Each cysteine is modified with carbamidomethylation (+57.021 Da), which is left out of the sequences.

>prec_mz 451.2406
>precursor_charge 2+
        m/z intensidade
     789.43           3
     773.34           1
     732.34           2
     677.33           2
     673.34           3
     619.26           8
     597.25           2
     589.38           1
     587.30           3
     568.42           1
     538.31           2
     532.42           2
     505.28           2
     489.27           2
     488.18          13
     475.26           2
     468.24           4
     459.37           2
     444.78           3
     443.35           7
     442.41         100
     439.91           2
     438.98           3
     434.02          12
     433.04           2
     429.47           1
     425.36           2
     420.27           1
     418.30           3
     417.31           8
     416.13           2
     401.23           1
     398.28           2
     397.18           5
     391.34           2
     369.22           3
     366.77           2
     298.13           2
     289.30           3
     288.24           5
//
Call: QGEVAEIR (very high)
Chemical formula: C37H64N12O14; Theoretical neutral mass: 900.4665 Da; Mass error: +0.2 ppm; Matched intensity: 65%; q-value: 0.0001; Stretches of unproven order: Q1-E3, I7-R8
Fragment annotation: 288.24 = y2, 417.31 = y3, 488.18 = y4, 587.30 = y5, 397.18 = b4-NH3, 468.24 = b5-NH3, 597.25 = b6-NH3, 442.41 = prec-H2O++, 398.28 = b4-NH3 iso1, 418.30 = y3 iso1, 489.27 = y4 iso1

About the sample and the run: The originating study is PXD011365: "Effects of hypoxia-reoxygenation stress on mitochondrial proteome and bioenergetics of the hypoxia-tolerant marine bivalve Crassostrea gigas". Material from Magallana gigas was analysed. Experimental condition: material: gill mitochondria; extract: phosphoprotein-enriched mitochondrial proteins. Enzyme used for proteolysis: trypsin. MS2 resolution: low (0.5 m/z tolerance).